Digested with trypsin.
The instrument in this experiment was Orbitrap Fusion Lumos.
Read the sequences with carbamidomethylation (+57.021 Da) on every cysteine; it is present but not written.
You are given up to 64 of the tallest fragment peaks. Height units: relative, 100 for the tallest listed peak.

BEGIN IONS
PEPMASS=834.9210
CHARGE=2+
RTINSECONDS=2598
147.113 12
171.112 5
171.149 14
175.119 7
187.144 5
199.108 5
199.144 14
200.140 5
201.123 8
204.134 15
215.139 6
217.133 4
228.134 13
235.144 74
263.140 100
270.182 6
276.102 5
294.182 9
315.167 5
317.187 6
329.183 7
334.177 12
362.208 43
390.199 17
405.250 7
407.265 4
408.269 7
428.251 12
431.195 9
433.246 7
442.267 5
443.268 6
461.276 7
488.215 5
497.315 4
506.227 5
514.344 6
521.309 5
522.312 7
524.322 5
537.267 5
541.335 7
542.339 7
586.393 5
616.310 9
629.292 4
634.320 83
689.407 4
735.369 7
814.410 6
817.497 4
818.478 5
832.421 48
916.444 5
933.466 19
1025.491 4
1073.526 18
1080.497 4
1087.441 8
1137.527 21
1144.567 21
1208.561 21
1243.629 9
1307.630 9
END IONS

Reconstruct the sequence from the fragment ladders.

Since the precursor at m/z 834.9210 has charge 2+, its neutral mass is 1667.827 Da.

Stepping through the y ions from the C-terminus, beginning from water plus a proton (19.018):
y1 147.113: +128.095 = K
y2 204.134: +57.021 = G
y? 390.199: +186.065 = a gap that may be W, or A + D, or E + G (this step gives no order)
y? 537.267: +147.068 = F
y? 634.320: +97.053 = P
y? 735.369: +101.049 = T
y? 832.421: +97.052 = P
y? 933.466: +101.045 = T
y? 1080.497: +147.031 = M(+15.99)
y? 1137.527: +57.030 = G
y? 1208.561: +71.034 = A
y? 1307.630: +99.069 = V
What remains between the final y ion and the whole peptide (MH+)? 361.20 = residues not identified by this step

b ladder (N-terminus first), start = proton (1.007):
b2 263.140: +262.133 = a gap that may be V + Y (this step gives no order)
b3 362.208: +99.068 = V
b4 461.276: +99.068 = V

Together the steps give (262.133 Da)VVAGM[+15.9949]TPTPF(186.065 Da)GK, with each open stretch written as its mass.

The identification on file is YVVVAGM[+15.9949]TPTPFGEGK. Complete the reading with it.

262.133: YV, 262.132 by calculation
186.065: GE, 186.064 by calculation
The whole peptide comes to 1667.823 Da, against 1667.827 measured.

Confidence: 99%
Fragment ions: {"y1": 147.11, "internal VA": 171.11, "internal VV-CO": 171.15, "internal TP": 199.11, "internal VV": 199.14, "y2": 204.13, "internal VAG": 228.13, "a2": 235.14, "b2": 263.14, "internal VVA": 270.18, "internal AGM[+15.9949]": 276.10, "y3-H2O": 315.17, "b3": 362.21, "y4": 390.20, "internal PFGE": 431.20, "b4-H2O": 443.27, "b4": 461.28, "internal PFGEG": 488.22, "y5": 537.27, "y6-H2O": 616.31, "internal PTPFGE": 629.29, "y6": 634.32, "y7": 735.37, "y8-H2O": 814.41, "y8": 832.42, "y9": 933.47, "y11-CH4SO": 1073.53, "y10": 1080.50, "y11": 1137.53, "y12-CH4SO": 1144.57, "y12": 1208.56, "y13-CH4SO": 1243.63, "y13": 1307.63}